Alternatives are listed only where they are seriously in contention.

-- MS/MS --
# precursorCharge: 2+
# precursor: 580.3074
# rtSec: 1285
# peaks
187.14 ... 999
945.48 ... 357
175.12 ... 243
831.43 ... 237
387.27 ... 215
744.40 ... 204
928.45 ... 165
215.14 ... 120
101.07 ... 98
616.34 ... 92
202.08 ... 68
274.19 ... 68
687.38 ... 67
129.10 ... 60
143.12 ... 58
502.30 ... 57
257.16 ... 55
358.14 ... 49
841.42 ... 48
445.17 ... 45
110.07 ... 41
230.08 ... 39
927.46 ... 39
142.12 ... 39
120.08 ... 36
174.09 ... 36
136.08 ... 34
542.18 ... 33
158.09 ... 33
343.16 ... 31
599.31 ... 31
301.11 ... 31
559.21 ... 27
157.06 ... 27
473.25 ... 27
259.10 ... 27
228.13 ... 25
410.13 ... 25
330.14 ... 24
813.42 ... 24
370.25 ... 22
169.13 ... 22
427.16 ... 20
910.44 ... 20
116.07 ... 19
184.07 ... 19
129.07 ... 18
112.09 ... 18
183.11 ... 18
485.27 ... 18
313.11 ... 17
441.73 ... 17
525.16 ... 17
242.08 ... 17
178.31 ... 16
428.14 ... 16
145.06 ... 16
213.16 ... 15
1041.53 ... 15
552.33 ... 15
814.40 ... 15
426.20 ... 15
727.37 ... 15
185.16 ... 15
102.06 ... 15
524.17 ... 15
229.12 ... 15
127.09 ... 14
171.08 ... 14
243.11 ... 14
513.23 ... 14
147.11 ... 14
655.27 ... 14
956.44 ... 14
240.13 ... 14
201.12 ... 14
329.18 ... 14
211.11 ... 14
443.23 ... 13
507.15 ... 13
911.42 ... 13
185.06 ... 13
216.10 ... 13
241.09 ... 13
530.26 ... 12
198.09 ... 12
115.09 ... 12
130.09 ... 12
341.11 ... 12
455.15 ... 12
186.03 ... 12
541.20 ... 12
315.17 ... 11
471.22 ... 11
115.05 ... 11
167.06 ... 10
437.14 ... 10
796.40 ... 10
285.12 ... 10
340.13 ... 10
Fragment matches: y1 +R at 175.12, y2 +V at 274.19, y3 +I at 387.27, y4 +D at 502.30, y5 +N at 616.34, y6 +A at 687.38, y7 +G at 744.40, y8 +S at 831.43, y9 +N at 945.48, b2 +TL at 215.14, b3 +N at 329.18, y1-17 at 158.09, y2-17 at 257.16, y3-17 at 370.25, y4-17 at 485.27, y5-17 at 599.31, y7-17 at 727.37, y8-18 at 813.42, y8-17 at 814.40, y9-18 at 927.46, y9-17 at 928.45, y10-17 at 1041.53, a2 at 187.14, int(GA-28) at 101.07, int(GA) at 129.07, int(SG) at 145.06, int(NS-28) at 174.09, int(NS-18) at 184.07, int(IV-28) at 185.16, int(SGA-18) at 198.09, int(DI-28) at 201.12, int(NS) at 202.08, int(IV) at 213.16, int(SGA) at 216.10, int(LN) at 228.13, int(DI) at 229.12, int(ND) at 230.08, int(NSG-18) at 241.09, int(GAN) at 243.11, int(NSG) at 259.10, int(AND) at 301.11, int(LNS) at 315.17, int(NSGA) at 330.14, int(NDI) at 343.16, int(GAND) at 358.14, imm R-17 at 112.09
Leading candidate: TLNSGANDIVR (prob. 99%)
PTMs: none
Molecular formula: C47H82N16O18
Explained intensity: 78%
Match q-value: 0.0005
From protein: Cryptocyanin (O3P69_003807, A0AAW0UFM7)
Protein's organism: Scylla paramamosain
Neutral mass: 1158.600 Da
Order not fixed by the main ion series: T1-L2

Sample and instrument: The origin of the sample is Scylla paramamosain. For digestion, trypsin was used. Fragment spectra were generated by HCD and measured on Orbitrap Fusion Lumos.